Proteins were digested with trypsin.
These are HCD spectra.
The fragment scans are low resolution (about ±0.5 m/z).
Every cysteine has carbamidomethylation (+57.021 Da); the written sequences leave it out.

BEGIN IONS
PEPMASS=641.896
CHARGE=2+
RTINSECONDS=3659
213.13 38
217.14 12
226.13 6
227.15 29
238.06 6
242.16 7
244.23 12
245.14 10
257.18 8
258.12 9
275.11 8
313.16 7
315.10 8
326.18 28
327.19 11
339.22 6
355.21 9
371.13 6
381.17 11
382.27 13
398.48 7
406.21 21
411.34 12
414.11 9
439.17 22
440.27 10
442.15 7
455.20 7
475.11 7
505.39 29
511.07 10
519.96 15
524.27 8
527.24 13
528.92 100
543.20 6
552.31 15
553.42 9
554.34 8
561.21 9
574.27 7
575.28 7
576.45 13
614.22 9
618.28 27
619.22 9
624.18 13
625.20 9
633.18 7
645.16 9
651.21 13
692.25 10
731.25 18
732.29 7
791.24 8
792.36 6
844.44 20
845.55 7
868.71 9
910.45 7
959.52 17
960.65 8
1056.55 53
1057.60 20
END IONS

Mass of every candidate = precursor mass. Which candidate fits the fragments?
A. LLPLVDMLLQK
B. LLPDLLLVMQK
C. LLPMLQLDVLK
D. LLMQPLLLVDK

Answer: B

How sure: 99%
Fragment assignments:
y2 275.11
y3 406.21
y5 618.28
y6 731.25
y7 844.44
y8 959.52
y9 1056.55
y9²⁺ 528.92
b2 227.15
b4 439.17
b5 552.31
y2-H2O 257.18
y2-NH3 258.12
a5 524.27
y5 isotope 619.22
y6 isotope 732.29
y7 isotope 845.55
y8 isotope 960.65
y9 isotope 1057.60